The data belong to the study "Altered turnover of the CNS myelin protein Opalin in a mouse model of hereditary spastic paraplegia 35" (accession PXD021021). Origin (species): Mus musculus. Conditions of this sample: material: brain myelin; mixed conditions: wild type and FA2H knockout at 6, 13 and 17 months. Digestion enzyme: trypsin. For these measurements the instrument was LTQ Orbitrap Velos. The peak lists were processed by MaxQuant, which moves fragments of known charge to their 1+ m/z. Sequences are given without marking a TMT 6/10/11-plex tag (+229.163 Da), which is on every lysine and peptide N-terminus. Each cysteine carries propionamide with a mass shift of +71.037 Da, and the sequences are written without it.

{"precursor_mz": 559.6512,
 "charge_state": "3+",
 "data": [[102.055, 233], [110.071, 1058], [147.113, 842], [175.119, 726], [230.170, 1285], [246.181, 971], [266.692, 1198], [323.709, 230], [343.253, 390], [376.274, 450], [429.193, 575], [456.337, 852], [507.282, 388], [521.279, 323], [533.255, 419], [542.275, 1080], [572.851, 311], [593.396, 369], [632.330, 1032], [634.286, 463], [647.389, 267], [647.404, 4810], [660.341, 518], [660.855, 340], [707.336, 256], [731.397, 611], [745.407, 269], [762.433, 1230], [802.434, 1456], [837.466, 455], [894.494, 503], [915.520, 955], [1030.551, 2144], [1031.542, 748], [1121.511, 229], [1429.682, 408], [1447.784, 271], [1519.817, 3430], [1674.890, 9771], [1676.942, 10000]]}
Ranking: {"CEVVALN(+0.98)DRK": "very strong"}
Formula: C66[13C]8H127N17[15N]2O22S
Monoisotopic mass: 1675.9333 Da
Error: -0.9 ppm
Intensity explained: 51%
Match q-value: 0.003
Neutral mass: 1675.932 Da
Fragment assignments: immonium E = 102.055 | intact tag = 230.170 | y2++ = 266.692 | y1+ = 376.274 | b2+ = 533.255 | y8++ = 572.851 | b3+ = 632.330 | y3+ = 647.404 | b4+ = 731.397 | y4-NH3+ = 745.407 | y4+ = 762.433 | b5+ = 802.434 | b6+ = 915.520 | b7+ = 1030.551 | prec+ = 1676.942